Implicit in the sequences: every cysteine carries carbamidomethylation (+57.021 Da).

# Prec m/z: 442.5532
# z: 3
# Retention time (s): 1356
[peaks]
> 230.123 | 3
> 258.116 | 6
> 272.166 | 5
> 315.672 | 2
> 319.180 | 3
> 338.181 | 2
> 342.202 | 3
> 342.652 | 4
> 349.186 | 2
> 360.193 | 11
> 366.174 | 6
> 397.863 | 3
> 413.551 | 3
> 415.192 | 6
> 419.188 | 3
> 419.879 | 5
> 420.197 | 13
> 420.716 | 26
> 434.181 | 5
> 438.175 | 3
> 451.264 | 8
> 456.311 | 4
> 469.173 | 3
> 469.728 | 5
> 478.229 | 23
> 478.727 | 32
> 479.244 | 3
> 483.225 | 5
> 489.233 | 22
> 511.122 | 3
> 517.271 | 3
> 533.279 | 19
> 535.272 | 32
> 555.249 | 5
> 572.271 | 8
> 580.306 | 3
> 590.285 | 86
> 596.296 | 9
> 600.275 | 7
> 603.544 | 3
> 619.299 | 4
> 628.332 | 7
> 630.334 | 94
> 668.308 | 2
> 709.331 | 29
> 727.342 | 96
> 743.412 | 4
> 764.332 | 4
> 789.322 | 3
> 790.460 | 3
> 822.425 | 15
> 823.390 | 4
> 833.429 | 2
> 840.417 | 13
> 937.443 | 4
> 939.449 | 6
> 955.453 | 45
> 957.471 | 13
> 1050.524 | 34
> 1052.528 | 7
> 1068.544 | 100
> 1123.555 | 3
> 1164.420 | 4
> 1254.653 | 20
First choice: AWIDLHTEANR
Estimated confidence: 99%
Chemical formula: C58H88N18O18; Precursor mass error: -11.0 ppm; Backbone bonds with an ion: 7 of 10; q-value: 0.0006; Protein: Uncharacterized protein (PDIGIT_LOCUS2303, A0A9W4XEZ2); Location: 952-962; Observed mass: 1324.638 Da; Order taken from the database: A1-W2, A9-R11
Interpreted peaks: 230.123 = a2, 342.202 = int(IDL), 360.193 = y3, 366.174 = int(DLH), 415.192 = int(WID), 420.716 = y7++, 478.229 = y8++, 489.233 = y4, 572.271 = y5-H2O, 590.285 = y5, 619.299 = y10-NH3++, 709.331 = y6-H2O, 727.342 = y6, 822.425 = y7-H2O, 823.390 = y7-NH3, 840.417 = y7, 937.443 = y8-H2O, 955.453 = y8, 1050.524 = y9-H2O, 1068.544 = y9
Probable second peptide in the scan: AALPLGGMR, charge 2, m/z 443.25; its peaks: 420.197 = y4, 533.279 = y5, 630.334 = y6, 743.412 = y7

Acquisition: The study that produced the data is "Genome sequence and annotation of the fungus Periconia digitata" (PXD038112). organism=Periconia digitata. The sample: strain: Y3 (CNCM I-4278); material: mycelium. Proteins were subjected to digestion with trypsin. The instrument used was timsTOF Pro.